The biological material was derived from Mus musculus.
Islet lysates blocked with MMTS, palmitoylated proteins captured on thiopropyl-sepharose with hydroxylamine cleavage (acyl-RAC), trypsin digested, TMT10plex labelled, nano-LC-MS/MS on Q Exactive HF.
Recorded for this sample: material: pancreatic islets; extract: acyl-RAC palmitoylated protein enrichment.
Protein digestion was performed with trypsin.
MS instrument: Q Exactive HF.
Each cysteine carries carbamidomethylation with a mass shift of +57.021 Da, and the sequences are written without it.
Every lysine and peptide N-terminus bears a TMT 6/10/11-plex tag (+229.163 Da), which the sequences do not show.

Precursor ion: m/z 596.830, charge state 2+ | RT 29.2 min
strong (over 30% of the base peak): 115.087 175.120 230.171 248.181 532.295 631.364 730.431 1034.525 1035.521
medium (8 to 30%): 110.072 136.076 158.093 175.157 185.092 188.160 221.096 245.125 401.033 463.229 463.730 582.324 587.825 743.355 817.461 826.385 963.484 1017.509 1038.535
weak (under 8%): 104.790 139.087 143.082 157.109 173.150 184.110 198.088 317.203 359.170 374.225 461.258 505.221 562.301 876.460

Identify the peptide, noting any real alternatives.
SGSAVVSGGSR
Probability: 99%

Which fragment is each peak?
y1-H2O	157.109
y1-NH3	158.093
y1	175.120
intact tag	230.171
y2-NH3	245.125
b1	317.203
y4-NH3	359.170
b2	374.225
b3	461.258
y5	463.229
b4	532.295
y6	562.301
precursor-H2O²⁺	587.825
b5	631.364
b6	730.431
b7	817.461
y10	876.460